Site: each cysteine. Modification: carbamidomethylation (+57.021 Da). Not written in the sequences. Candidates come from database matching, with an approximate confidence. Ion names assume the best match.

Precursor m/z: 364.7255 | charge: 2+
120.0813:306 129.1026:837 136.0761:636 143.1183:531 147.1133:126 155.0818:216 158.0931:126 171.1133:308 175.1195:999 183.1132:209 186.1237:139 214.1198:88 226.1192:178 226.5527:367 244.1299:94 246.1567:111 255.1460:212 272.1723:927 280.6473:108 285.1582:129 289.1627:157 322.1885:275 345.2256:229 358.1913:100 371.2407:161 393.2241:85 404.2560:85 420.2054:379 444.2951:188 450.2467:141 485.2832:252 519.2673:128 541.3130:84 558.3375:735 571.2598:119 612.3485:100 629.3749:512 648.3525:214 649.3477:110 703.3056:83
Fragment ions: {"175.12": "y1 +R", "246.16": "y2 +A", "345.23": "y3 +V", "444.30": "y4 +V", "558.34": "y5 +N", "629.37": "y6 +A", "171.11": "b2 +VA", "285.16": "b3 +N", "158.09": "y1-NH3", "541.31": "y5-NH3", "612.35": "y6-NH3", "143.12": "a2"}
Leading candidate: VANVVAR, very strong
Mods: none | Elemental formula: C31H57N11O9 | Precursor error: +3.3 ppm | Share of listed intensity explained: 38% | Taxon: Fervidobacterium pennivorans | Measured neutral mass: 727.436 Da

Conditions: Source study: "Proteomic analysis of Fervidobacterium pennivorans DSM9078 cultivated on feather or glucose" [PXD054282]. The biological source of the sample is Fervidobacterium pennivorans DSM 9078. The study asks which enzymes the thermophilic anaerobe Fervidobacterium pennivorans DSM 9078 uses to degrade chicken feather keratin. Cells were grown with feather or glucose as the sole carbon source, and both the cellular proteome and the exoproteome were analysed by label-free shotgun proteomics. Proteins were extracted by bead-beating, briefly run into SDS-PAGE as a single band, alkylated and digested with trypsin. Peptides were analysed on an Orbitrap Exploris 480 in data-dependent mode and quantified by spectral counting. Recorded for this sample: strain: DSM 9078; genome: CP003260. Proteolytic enzyme: trypsin. Note that the instrument was Orbitrap Exploris 480.